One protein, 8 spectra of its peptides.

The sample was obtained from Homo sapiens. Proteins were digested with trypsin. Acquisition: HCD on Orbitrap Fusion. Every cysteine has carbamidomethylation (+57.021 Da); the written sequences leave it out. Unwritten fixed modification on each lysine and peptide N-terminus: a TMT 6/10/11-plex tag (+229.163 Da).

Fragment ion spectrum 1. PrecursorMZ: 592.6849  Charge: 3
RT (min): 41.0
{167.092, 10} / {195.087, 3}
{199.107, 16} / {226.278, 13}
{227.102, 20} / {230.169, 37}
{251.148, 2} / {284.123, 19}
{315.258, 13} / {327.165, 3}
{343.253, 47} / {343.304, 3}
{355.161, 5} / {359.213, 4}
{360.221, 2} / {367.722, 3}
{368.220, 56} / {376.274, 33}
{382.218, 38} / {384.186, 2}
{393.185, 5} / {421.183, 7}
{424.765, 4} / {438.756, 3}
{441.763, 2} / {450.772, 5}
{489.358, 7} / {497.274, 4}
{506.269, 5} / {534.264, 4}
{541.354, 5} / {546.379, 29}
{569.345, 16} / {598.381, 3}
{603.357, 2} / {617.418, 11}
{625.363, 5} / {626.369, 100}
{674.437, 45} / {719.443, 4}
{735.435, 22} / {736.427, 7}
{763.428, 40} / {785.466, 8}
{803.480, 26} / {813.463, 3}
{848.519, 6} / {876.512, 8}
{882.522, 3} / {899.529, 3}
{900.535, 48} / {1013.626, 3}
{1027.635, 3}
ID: LPEGHLPEGAGLK
Match confidence: almost certain, 99%
Identified fragments: 376.27 is y1; 489.36 is y2; 546.38 is y3; 617.42 is y4; 674.44 is y5; 803.48 is y6; 900.54 is y7; 450.77 is y7^2+; 343.25 is b1; 569.35 is b3; 626.37 is b4; 763.43 is b5; 382.22 is b5^2+; 876.51 is b6; 438.76 is b6^2+; 785.47 is y6-18; 882.52 is y7-18; 441.76 is y7-18^2+; 315.26 is a1; 541.35 is a3; 735.44 is a5; 848.52 is a6; 167.09 is GH-28 internal; 195.09 is GH internal; 199.11 is PE-28 internal; 227.10 is PE internal; 251.15 is HL internal; 284.12 is PEG internal; 355.16 is PEGA internal; 421.18 is PEGH internal; 534.26 is PEGHL internal; 230.17 is tag ion

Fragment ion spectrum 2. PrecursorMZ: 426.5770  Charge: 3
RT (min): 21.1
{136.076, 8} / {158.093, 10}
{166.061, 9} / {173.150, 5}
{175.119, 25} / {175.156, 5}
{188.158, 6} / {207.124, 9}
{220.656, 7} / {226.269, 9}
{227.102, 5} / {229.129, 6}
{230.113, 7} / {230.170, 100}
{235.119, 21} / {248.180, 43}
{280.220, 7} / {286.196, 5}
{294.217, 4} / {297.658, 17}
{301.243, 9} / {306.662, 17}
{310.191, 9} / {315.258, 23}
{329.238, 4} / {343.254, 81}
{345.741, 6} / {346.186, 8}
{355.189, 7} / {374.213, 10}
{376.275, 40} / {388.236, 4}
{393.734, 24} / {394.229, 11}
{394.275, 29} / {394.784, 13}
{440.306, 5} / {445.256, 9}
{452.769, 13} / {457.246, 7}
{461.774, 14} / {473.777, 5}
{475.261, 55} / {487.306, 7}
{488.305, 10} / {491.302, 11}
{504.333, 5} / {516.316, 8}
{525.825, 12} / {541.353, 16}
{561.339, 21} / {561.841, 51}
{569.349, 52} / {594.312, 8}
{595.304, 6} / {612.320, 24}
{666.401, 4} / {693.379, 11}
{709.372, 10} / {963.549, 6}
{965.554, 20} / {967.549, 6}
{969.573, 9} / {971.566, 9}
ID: IPEPHTQAR
Match confidence: almost certain, 99%
Identified fragments: 175.12 is y1; 374.21 is y3; 475.26 is y4; 612.32 is y5; 306.66 is y5^2+; 709.37 is y6; 355.19 is y6^2+; 343.25 is b1; 440.31 is b2; 569.35 is b3; 666.40 is b4; 158.09 is y1-17; 229.13 is y2-17; 457.25 is y4-18; 594.31 is y5-18; 297.66 is y5-18^2+; 346.19 is y6-18^2+; 315.26 is a1; 541.35 is a3; 230.17 is tag ion

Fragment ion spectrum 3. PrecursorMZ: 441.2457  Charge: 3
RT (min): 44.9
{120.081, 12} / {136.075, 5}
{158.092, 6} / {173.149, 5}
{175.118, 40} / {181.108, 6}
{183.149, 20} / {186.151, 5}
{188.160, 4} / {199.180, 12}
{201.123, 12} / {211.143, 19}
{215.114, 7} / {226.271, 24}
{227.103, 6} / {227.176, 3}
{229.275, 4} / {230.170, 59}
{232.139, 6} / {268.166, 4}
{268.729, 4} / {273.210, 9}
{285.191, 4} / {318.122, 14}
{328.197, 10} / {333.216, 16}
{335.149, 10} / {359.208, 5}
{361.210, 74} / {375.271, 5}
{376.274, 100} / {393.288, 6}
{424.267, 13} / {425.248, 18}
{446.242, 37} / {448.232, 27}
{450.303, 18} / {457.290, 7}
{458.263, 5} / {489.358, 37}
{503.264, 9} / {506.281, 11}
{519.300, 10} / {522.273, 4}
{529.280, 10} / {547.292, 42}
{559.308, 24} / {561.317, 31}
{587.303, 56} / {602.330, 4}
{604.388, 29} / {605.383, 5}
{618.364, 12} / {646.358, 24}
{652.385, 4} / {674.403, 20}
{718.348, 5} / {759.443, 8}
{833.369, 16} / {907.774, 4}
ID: MPEMDLK
Match confidence: almost certain, 99%
Identified fragments: 376.27 is y1; 489.36 is y2; 604.39 is y3; 361.21 is b1; 458.26 is b2; 587.30 is b3; 718.35 is b4; 833.37 is b5; 359.21 is y4-18^2+; 333.22 is a1; 559.31 is a3; 230.17 is tag ion

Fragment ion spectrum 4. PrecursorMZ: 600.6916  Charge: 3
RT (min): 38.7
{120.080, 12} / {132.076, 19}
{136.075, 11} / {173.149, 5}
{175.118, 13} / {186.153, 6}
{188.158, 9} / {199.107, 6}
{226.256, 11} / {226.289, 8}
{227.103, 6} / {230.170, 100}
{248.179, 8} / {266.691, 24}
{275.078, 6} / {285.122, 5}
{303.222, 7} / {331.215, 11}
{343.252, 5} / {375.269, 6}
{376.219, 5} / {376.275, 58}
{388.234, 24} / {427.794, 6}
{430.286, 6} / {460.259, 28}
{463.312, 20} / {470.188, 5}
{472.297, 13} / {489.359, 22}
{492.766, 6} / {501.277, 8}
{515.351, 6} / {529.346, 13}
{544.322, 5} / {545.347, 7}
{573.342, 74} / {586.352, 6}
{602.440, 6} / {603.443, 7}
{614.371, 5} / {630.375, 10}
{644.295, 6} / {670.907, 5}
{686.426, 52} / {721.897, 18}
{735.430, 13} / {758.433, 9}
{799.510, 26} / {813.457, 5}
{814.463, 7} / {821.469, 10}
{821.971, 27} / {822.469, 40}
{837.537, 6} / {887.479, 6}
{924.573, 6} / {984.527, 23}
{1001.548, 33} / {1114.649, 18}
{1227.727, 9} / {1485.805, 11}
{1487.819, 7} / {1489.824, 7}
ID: TELILPEQDRK
Match confidence: almost certain, 99%
Identified fragments: 376.28 is y1; 266.69 is y2^2+; 388.23 is y4^2+; 1001.55 is y6; 501.28 is y6^2+; 1114.65 is y7; 1227.73 is y8; 614.37 is y8^2+; 670.91 is y9^2+; 735.43 is y10^2+; 331.22 is b1; 460.26 is b2; 573.34 is b3; 686.43 is b4; 799.51 is b5; 515.35 is y2-17; 630.38 is y3-17; 758.43 is y4-17; 887.48 is y5-17; 984.53 is y6-17; 492.77 is y6-17^2+; 303.22 is a1; 545.35 is a3; 199.11 is PE-28 internal; 227.10 is PE internal; 470.19 is PEQD internal; 230.17 is tag ion

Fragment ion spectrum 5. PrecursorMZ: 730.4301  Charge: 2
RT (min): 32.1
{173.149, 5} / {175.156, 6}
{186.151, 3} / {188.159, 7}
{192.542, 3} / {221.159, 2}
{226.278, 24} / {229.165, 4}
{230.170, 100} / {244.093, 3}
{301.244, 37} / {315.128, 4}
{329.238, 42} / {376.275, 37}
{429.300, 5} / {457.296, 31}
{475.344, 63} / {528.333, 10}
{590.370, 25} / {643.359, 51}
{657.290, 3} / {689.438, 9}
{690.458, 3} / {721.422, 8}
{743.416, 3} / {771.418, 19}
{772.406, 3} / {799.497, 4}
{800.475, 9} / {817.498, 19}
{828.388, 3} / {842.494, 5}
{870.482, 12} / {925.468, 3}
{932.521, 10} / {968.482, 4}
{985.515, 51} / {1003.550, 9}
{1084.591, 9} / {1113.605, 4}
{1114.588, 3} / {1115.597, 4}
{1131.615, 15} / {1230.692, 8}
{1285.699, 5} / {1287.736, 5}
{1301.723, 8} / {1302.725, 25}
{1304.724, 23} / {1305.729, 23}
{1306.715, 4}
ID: VQADQVDVK
Match confidence: almost certain, 99%
Identified fragments: 376.28 is y1; 475.34 is y2; 590.37 is y3; 689.44 is y4; 817.50 is y5; 932.52 is y6; 1003.55 is y7; 1131.62 is y8; 329.24 is b1; 457.30 is b2; 528.33 is b3; 643.36 is b4; 771.42 is b5; 870.48 is b6; 985.52 is b7; 1084.59 is b8; 800.48 is y5-17; 1113.61 is y8-18; 1114.59 is y8-17; 968.48 is b7-17; 301.24 is a1; 429.30 is a2; 842.49 is a6; 721.42 is parent-18^2+; 244.09 is DQ internal; 315.13 is QAD internal; 230.17 is tag ion; 1115.60 is y8-17 isotope

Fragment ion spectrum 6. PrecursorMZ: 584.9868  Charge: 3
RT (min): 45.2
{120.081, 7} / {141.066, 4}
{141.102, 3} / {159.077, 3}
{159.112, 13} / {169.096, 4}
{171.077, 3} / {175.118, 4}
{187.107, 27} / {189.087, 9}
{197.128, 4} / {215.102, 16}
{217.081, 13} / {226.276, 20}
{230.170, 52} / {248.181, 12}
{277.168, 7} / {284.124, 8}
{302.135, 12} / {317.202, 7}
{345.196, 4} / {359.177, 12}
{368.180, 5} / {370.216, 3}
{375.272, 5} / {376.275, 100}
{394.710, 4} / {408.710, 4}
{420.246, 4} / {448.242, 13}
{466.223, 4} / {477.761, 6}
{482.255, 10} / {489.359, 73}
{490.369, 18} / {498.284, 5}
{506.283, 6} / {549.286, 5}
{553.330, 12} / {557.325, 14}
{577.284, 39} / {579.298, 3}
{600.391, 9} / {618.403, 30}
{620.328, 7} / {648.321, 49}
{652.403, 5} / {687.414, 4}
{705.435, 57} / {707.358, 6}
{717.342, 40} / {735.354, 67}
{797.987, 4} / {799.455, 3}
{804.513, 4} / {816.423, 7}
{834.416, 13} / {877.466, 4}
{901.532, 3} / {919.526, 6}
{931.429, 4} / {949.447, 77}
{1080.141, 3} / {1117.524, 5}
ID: SMEASVDVSELK
Match confidence: almost certain, 99%
Identified fragments: 376.28 is y1; 489.36 is y2; 618.40 is y3; 705.44 is y4; 919.53 is y6; 317.20 is b1; 448.24 is b2; 577.28 is b3; 648.32 is b4; 735.35 is b5; 834.42 is b6; 949.45 is b7; 600.39 is y3-18; 717.34 is b5-18; 931.43 is b7-18; 420.25 is a2; 549.29 is a3; 620.33 is a4; 707.36 is a5; 141.07 is AS-18 internal; 159.08 is AS internal; 159.11 is SV-28 internal; 169.10 is SV-18 internal; 187.11 is SV internal; 189.09 is SE-28 internal; 215.10 is VD internal; 217.08 is SE internal; 284.12 is SVD-18 internal; 302.14 is SVD internal; 230.17 is tag ion

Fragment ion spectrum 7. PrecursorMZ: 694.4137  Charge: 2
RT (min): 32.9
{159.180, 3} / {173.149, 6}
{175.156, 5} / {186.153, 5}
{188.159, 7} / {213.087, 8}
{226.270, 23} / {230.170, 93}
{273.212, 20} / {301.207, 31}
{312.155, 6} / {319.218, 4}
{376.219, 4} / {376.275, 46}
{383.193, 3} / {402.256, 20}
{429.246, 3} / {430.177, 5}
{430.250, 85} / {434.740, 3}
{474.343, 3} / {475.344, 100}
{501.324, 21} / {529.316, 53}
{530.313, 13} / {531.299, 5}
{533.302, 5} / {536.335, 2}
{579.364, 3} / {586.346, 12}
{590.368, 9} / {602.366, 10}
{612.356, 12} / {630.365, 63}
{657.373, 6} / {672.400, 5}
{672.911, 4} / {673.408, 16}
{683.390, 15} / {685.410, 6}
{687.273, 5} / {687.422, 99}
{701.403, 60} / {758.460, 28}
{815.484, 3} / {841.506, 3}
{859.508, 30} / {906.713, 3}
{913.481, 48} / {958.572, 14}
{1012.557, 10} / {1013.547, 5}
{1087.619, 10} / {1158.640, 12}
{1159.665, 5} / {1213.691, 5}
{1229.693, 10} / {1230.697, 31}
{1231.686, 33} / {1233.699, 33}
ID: AEVTAPDVK
Match confidence: almost certain, 99%
Identified fragments: 376.28 is y1; 475.34 is y2; 590.37 is y3; 687.42 is y4; 758.46 is y5; 859.51 is y6; 958.57 is y7; 1087.62 is y8; 301.21 is b1; 430.25 is b2; 529.32 is b3; 630.37 is b4; 701.40 is b5; 913.48 is b7; 1012.56 is b8; 612.36 is b4-18; 683.39 is b5-18; 273.21 is a1; 402.26 is a2; 501.32 is a3; 602.37 is a4; 673.41 is a5; 685.41 is parent-18^2+; 213.09 is PD internal; 312.16 is PDV internal; 383.19 is APDV internal; 230.17 is tag ion

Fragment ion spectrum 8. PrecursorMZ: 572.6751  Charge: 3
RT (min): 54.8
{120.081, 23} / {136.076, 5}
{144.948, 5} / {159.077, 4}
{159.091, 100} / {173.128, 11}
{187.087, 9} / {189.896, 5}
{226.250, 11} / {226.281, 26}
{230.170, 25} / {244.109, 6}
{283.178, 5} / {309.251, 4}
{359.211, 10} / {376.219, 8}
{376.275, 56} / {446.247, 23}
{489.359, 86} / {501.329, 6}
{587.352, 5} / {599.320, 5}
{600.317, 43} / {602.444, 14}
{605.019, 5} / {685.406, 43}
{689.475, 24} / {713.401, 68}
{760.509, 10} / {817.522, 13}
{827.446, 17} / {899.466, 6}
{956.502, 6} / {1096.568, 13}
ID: ESPGLWGASILK
Match confidence: almost certain, 99%
Identified fragments: 376.28 is y1; 489.36 is y2; 602.44 is y3; 689.48 is y4; 760.51 is y5; 359.21 is b1; 446.25 is b2; 600.32 is b4; 713.40 is b5; 956.50 is b7; 1096.57 is b9-18; 685.41 is a5; 159.08 is AS internal; 244.11 is WG internal; 159.09 is immonium W; 230.17 is tag ion

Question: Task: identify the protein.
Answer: Protein AHNAK2 (AHNAK2, Q8IVF2).